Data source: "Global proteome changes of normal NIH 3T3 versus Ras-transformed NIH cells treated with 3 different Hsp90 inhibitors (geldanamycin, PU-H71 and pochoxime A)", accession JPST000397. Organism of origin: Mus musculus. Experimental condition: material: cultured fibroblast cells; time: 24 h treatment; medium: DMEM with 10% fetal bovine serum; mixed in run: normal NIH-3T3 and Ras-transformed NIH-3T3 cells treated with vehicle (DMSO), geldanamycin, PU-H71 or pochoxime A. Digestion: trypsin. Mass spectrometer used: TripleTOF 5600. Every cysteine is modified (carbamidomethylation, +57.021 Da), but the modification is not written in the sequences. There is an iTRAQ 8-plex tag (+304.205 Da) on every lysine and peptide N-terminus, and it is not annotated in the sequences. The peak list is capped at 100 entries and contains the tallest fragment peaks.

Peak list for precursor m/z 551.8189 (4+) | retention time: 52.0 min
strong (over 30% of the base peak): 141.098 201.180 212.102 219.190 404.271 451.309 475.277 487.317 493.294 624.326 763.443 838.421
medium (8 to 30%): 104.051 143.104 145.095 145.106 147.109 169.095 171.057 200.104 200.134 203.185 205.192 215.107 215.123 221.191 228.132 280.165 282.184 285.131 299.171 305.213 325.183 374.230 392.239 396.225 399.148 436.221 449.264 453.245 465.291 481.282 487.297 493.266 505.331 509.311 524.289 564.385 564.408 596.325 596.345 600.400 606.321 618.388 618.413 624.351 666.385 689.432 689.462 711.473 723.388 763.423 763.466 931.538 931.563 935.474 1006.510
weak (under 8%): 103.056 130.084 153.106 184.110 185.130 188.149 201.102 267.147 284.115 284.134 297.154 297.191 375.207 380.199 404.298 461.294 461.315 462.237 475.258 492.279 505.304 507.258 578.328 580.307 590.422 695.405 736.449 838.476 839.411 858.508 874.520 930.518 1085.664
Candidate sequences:
  STMVDPAINLFFLK - 99%
Mods: only the fixed ones | Error: -3.2 ppm | Intensity explained: 30% | Cleavages seen: 11 of 13 | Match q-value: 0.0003 | From protein: Pre-mRNA-splicing regulator WTAP (Wtap, Q9ER69) | Position in protein: 110-123 | Taxon: Mus musculus
Identified fragments:
104.051,imm M
299.171,AIN internal
305.213,intact tag
392.239,b1
451.309,y1
465.291,a2
475.277,b2-H2O
493.294,b2
564.408,y2
596.345,a3
606.321,b3-H2O
624.326,b3
695.405,a4
711.473,y3
723.388,b4
838.421,b5
935.474,b6
1006.510,b7
1085.664,y6